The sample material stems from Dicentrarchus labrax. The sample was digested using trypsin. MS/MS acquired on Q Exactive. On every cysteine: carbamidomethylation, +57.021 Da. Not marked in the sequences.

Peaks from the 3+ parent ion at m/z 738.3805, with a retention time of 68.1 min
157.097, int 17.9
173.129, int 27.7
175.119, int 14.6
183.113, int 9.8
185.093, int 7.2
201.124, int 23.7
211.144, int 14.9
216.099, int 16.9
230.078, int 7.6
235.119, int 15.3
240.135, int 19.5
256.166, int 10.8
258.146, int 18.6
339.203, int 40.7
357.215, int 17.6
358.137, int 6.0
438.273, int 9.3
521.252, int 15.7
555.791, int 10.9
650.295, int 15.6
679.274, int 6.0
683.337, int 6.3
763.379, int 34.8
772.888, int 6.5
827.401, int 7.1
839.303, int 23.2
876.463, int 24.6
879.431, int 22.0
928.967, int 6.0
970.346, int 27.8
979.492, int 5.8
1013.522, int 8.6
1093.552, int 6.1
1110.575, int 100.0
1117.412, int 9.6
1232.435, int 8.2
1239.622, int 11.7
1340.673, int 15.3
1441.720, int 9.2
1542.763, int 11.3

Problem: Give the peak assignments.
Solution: 175.119 y1 +R, 521.252 y4 +SCV, 650.295 y5 +E, 763.379 y6 +L, 876.463 y7 +L, 1013.522 y8 +H, 1110.575 y9 +P, 555.791 y9²⁺, 1239.622 y10 +E, 1340.673 y11 +T, 1441.720 y12 +T, 1542.763 y13 +T, 879.431 y15²⁺ +SQ, 928.967 y16²⁺ +V, 979.492 y17²⁺ +T, 157.097 b2 +VG, 256.166 b3 +V, 357.215 b4 +T, 1093.552 y9-NH3, 827.401 y14-NH3²⁺, 339.203 b4-H2O, 438.273 b5-H2O, 173.129 internal VT-CO, 183.113 internal VT-H2O, 201.124 internal VT, 216.099 internal SQ, 235.119 internal PH, 240.135 internal GVT-H2O, 258.146 internal GVT

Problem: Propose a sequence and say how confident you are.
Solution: VGVTVSQTTTEPHLLESCVR - 99%
Looks chimeric with: GANDFMCDEMER (2+, m/z 737.77): 358.137 b4, 679.274 y5, 839.303 y6, 970.346 y7, 1117.412 y8, 1232.435 y9